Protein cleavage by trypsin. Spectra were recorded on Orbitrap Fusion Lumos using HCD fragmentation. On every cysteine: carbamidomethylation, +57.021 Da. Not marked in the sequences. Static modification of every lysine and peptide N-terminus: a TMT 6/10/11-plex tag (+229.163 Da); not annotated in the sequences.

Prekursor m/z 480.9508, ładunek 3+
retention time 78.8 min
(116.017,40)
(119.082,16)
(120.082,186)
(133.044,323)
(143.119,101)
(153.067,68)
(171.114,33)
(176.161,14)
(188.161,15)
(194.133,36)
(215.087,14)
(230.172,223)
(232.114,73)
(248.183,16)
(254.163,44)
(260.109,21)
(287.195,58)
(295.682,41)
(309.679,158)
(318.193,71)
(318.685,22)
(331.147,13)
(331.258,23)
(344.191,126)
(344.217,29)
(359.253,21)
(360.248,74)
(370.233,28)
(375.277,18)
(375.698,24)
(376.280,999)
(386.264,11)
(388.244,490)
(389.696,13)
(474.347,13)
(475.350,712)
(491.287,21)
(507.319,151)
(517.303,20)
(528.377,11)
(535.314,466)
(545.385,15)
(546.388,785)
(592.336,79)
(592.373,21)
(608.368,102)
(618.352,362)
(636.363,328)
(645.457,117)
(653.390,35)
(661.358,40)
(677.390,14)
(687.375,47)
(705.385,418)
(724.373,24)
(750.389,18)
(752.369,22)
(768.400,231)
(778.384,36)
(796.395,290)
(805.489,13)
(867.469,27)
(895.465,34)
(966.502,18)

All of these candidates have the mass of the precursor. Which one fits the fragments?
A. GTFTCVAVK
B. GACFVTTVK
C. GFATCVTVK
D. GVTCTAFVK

Final answer: A, GTFTCVAVK. b and y ions matched in the spectrum: 12 for A, 4 for B, 4 for C and 5 for D.

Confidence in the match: firm
Fragment matches: 120.08 immonium F; 133.04 immonium C(cam); 143.12 VA-CO internal; 171.11 VA internal; 230.17 whole tag; 232.11 CV-CO internal; 260.11 CV internal; 287.20 b1; 331.15 CVA internal; 359.25 y1-NH3; 360.25 a2; 370.23 b2-H2O; 376.28 y1; 388.24 b2; 475.35 y2; 507.32 a3; 517.30 b3-H2O; 528.38 y3-H2O; 535.31 b3; 546.39 y3; 608.37 a4; 618.35 b4-H2O; 636.36 b4; 645.46 y4; 768.40 a5; 778.38 b5-H2O; 796.40 b5; 805.49 y5; 867.47 a6; 895.47 b6; 966.50 b7